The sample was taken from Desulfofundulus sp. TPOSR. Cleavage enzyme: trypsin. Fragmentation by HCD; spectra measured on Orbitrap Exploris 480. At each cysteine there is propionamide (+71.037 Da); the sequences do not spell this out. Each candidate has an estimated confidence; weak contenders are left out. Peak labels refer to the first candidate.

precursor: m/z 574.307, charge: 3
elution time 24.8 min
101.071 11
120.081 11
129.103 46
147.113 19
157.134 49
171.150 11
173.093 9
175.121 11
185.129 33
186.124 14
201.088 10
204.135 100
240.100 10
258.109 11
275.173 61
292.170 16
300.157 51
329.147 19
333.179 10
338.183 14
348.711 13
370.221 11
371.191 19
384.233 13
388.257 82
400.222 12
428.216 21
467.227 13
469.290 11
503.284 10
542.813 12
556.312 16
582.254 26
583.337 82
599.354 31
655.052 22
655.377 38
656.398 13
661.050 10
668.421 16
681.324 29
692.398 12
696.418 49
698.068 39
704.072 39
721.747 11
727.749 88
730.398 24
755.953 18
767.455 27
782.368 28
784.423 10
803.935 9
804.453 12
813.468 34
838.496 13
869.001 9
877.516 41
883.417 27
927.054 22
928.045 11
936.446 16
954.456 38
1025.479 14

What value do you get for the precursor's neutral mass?
From (m/z − 1.00728) × 3 we get 1719.899 Da.

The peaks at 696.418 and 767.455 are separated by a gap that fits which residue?
Measured gap 71.037 versus residue mass 71.037: a match to alanine (A).

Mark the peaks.
b2-NH3^2 at 120.081, y1 at 175.121, b5^2 at 292.170, y2 at 338.183, b6^2 at 348.711, b3 at 370.221, b7^2 at 384.233, y3 at 467.227, b4 at 469.290, y4 at 582.254, b5 at 583.337, a6 at 668.421, y5 at 681.324, b6 at 696.418, b7 at 767.455, y6 at 782.368, b8 at 838.496, y7 at 883.417, y8-H2O at 936.446, y8 at 954.456

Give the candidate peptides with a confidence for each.
RVNVNIAATTVDEYR (0.99)

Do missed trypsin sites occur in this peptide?
1 missed, following R1.

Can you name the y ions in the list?
y1, y2, y3, y4, y5, y6, y7 and y8.

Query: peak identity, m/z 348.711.
m/z: 348.711 | Ion: b6^2 | Description: the first 6 residues (RVNVNI), charge 2+